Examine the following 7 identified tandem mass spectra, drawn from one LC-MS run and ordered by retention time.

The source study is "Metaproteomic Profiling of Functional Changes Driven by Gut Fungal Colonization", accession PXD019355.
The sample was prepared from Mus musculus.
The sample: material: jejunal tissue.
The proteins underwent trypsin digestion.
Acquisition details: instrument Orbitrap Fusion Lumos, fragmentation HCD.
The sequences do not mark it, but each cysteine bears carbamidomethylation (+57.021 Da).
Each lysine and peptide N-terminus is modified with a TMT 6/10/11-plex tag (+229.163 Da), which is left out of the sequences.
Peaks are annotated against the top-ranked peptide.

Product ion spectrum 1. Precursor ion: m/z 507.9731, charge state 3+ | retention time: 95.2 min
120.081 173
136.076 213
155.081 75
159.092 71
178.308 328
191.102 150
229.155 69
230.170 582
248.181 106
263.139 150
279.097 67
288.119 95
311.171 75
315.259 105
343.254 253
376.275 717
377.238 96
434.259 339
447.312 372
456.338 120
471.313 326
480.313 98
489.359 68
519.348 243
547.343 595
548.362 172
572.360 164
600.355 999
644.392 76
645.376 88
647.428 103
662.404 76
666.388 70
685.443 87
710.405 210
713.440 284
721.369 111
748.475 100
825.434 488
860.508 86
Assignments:
| m/z | ion |
|---|---|
| 376.275 | y1 +K |
| 447.312 | y2 +A |
| 548.362 | y3 +T |
| 662.404 | y4 +N |
| 343.254 | b1 +L |
| 471.313 | b2 +Q |
| 600.355 | b3 +E |
| 713.440 | b4 +I |
| 860.508 | b5 +F |
| 644.392 | y4-H2O |
| 645.376 | y4-NH3 |
| 315.259 | a1 |
| 572.360 | a3 |
| 685.443 | a4 |
| 120.081 | imm F |
| 230.170 | intact tag |
Peptide call: LQEIFNTAK
Estimated probability: 99%
Lower-ranked matches: nothing close
Calculated monoisotopic mass: 1520.8968 Da
Bond coverage: 8 of 8
Protein match: Apolipoprotein B-100 (Apob, E9Q414)
Neutral mass: 1520.897 Da

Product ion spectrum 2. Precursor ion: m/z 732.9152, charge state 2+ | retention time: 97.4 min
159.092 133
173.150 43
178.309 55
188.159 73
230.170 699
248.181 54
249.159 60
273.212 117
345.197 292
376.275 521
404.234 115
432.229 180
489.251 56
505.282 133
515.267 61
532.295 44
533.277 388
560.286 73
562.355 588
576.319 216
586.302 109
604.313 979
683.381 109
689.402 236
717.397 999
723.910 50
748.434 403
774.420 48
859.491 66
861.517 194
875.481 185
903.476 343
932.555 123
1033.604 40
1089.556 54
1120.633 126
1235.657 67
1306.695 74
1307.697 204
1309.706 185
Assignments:
| m/z | ion |
|---|---|
| 376.275 | y1 +K |
| 562.355 | y2 +W |
| 748.434 | y3 +W |
| 861.517 | y4 +L |
| 932.555 | y5 +A |
| 1033.604 | y6 +T |
| 1120.633 | y7 +S |
| 345.197 | b1 +D |
| 432.229 | b2 +S |
| 533.277 | b3 +T |
| 604.313 | b4 +A |
| 717.397 | b5 +L |
| 903.476 | b6 +W |
| 1089.556 | b7 +W |
| 515.267 | b3-H2O |
| 586.302 | b4-H2O |
| 404.234 | a2 |
| 505.282 | a3 |
| 576.319 | a4 |
| 689.402 | a5 |
| 875.481 | a6 |
| 723.910 | precursor-H2O++ |
| 159.092 | imm W |
| 230.170 | intact tag |
Peptide call: DSTALWWK
Estimated probability: 99%
Lower-ranked matches: nothing close
Calculated monoisotopic mass: 1463.8178 Da
Bond coverage: 7 of 7
Protein match: Sucrase-isomaltase, intestinal (Mgam, A0A571BF69)
Neutral mass: 1463.816 Da

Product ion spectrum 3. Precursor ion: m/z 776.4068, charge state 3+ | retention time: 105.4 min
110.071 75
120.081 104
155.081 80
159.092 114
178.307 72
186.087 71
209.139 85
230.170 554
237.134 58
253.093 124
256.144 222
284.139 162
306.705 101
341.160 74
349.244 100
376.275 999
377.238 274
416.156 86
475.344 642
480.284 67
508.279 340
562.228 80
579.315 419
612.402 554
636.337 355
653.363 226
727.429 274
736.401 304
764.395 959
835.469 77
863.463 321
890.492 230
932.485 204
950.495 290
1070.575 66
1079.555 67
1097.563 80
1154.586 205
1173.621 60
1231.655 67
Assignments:
| m/z | ion |
|---|---|
| 376.275 | y1 +K |
| 475.344 | y2 +V |
| 612.402 | y3 +H |
| 306.705 | y3++ |
| 727.429 | y4 +D |
| 890.492 | y5 +Y |
| 1173.621 | y7 +PW |
| 377.238 | b1 +F |
| 508.279 | b2 +M |
| 579.315 | b3 +A |
| 636.337 | b4 +G |
| 764.395 | b5 +Q |
| 863.463 | b6 +V |
| 950.495 | b7 +S |
| 1097.563 | b8 +F |
| 1154.586 | b9 +G |
| 932.485 | b7-H2O |
| 1079.555 | b8-H2O |
| 349.244 | a1 |
| 480.284 | a2 |
| 736.401 | a5 |
| 835.469 | a6 |
| 155.081 | internal GP |
| 186.087 | internal GQ |
| 209.139 | internal HV-CO |
| 237.134 | internal HV |
| 253.093 | internal DH |
| 256.144 | internal PW-CO |
| 284.139 | internal PW |
| 341.160 | internal GPW |
| 416.156 | internal YDH |
| 562.228 | internal PWYD |
| 110.071 | imm H |
| 120.081 | imm F |
| 159.092 | imm W |
| 230.170 | intact tag |
Peptide call: FMAGQVSFGPWYDHVK
Estimated probability: 99%
Lower-ranked matches: nothing close
Calculated monoisotopic mass: 2326.1974 Da
Bond coverage: 14 of 15
Protein match: Sulfotransferase 1 family member D1 (Sult1d1, Q3UZZ6)
Neutral mass: 2326.199 Da

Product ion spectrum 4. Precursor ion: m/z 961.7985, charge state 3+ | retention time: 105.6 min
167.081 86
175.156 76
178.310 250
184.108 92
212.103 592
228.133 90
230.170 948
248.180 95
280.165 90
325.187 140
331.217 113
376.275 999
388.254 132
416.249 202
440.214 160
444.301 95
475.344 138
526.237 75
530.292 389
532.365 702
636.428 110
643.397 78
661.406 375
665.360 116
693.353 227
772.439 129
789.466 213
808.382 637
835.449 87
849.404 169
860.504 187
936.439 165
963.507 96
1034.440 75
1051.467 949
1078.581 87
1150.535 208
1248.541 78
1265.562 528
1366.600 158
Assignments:
| m/z | ion |
|---|---|
| 376.275 | y1 +K |
| 475.344 | y2 +V |
| 532.365 | y3 +G |
| 661.406 | y4 +E |
| 789.466 | y5 +Q |
| 860.504 | y6 +A |
| 1078.581 | y8 +SM |
| 416.249 | b1 +W |
| 530.292 | b2 +N |
| 693.353 | b3 +Y |
| 808.382 | b4 +D |
| 936.439 | b5 +Q |
| 1051.467 | b6 +D |
| 1150.535 | b7 +V |
| 1265.562 | b8 +D |
| 1366.600 | b9 +T |
| 643.397 | y4-H2O |
| 772.439 | y5-NH3 |
| 1034.440 | b6-NH3 |
| 1248.541 | b8-NH3 |
| 388.254 | a1 |
| 665.360 | a3 |
| 184.108 | internal PN-CO |
| 212.103 | internal PN |
| 228.133 | internal NL |
| 325.187 | internal PNL |
| 440.214 | internal PNLD |
| 230.170 | intact tag |
Peptide call: WNYDQDVDTPNLDSMAQEGVK
Estimated probability: 99%
Lower-ranked matches: nothing close
Calculated monoisotopic mass: 2882.3798 Da
Bond coverage: 16 of 20
Protein match: Ectonucleotide pyrophosphatase/phosphodiesterase family member 7 (Enpp7, Q3TIW9)
Neutral mass: 2882.374 Da

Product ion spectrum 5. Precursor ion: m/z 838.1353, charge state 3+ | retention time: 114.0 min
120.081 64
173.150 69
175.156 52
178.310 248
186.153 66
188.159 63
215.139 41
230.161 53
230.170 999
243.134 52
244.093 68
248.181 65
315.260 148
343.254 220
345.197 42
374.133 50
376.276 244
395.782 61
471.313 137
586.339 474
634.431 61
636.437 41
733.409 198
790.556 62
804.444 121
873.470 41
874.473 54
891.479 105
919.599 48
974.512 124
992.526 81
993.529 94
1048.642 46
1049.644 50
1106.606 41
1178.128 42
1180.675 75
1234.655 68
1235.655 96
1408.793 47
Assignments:
| m/z | ion |
|---|---|
| 376.276 | y1 +K |
| 790.556 | y3 +GK |
| 395.782 | y3++ |
| 919.599 | y4 +E |
| 1048.642 | y5 +E |
| 343.254 | b1 +L |
| 471.313 | b2 +Q |
| 586.339 | b3 +D |
| 733.409 | b4 +F |
| 804.444 | b5 +A |
| 891.479 | b6 +S |
| 992.526 | b7 +T |
| 1234.655 | b9 +IE |
| 873.470 | b6-H2O |
| 974.512 | b7-H2O |
| 315.260 | a1 |
| 215.139 | internal TI |
| 243.134 | internal IE |
| 244.093 | internal QD |
| 120.081 | imm F |
| 230.170 | intact tag |
| 993.529 | b7 13C |
| 1049.644 | y5 13C |
| 1235.655 | b9 13C |
Peptide call: LQDFASTIEVMEEGKK
Estimated probability: 99%
Lower-ranked matches: nothing close
Calculated monoisotopic mass: 2511.3863 Da
Bond coverage: 12 of 15
Protein match: Myosin-11 (Myh11, O08638)
Neutral mass: 2511.384 Da

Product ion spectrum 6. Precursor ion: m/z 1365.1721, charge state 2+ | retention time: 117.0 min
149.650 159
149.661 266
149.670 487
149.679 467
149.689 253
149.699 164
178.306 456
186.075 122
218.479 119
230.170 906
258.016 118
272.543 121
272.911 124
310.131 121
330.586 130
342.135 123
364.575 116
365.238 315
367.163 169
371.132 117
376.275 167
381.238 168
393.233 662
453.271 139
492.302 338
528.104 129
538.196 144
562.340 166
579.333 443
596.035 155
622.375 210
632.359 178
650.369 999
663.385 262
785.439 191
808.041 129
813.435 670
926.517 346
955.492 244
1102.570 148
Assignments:
| m/z | ion |
|---|---|
| 376.275 | y1 +K |
| 562.340 | y3 +GE |
| 663.385 | y4 +T |
| 955.492 | y6 +YE |
| 393.233 | b1 +Y |
| 492.302 | b2 +V |
| 579.333 | b3 +S |
| 650.369 | b4 +A |
| 813.435 | b5 +Y |
| 926.517 | b6 +I |
| 632.359 | b4-H2O |
| 365.238 | a1 |
| 622.375 | a4 |
| 785.439 | a5 |
| 230.170 | intact tag |
Peptide call: YVSAYIPDATWYDYETGEK
Estimated probability: 99%
Lower-ranked matches: nothing close
Calculated monoisotopic mass: 2728.3314 Da
Bond coverage: 10 of 18
Protein match: Sucrase-isomaltase, intestinal (Sis, F8VQM5)
Neutral mass: 2728.330 Da

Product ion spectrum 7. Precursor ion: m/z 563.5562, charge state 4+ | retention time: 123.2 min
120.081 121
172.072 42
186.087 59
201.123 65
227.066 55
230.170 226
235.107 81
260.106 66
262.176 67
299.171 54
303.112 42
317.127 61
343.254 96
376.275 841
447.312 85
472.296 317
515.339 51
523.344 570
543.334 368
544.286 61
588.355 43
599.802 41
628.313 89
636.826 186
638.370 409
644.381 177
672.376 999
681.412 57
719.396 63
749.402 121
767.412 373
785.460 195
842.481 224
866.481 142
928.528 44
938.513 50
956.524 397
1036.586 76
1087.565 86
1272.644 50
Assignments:
| m/z | ion |
|---|---|
| 376.275 | y1 +K |
| 523.344 | y2 +F |
| 262.176 | y2++ |
| 638.370 | y3 +D |
| 767.412 | y4 +E |
| 866.481 | y5 +V |
| 1036.586 | y7 +GL |
| 343.254 | b1 +L |
| 472.296 | b2 +E |
| 543.334 | b3 +A |
| 672.376 | b4 +E |
| 785.460 | b5 +L |
| 842.481 | b6 +G |
| 956.524 | b7 +N |
| 1087.565 | b8 +M |
| 1272.644 | b10 +QG |
| 749.402 | y4-H2O |
| 938.513 | b7-H2O |
| 515.339 | a3 |
| 644.381 | a4 |
| 928.528 | a7 |
| 172.072 | internal GN |
| 186.087 | internal QG |
| 260.106 | internal MQ |
| 299.171 | internal QGL |
| 303.112 | internal GNM |
| 317.127 | internal MQG |
| 120.081 | imm F |
| 230.170 | intact tag |
Peptide call: LEAELGNMQGLVEDFK
Estimated probability: 99%
Lower-ranked matches: nothing close
Calculated monoisotopic mass: 2250.1972 Da
Bond coverage: 15 of 15
Protein match: Keratin, type II cytoskeletal 8 (Krt8, P11679)
Neutral mass: 2250.196 Da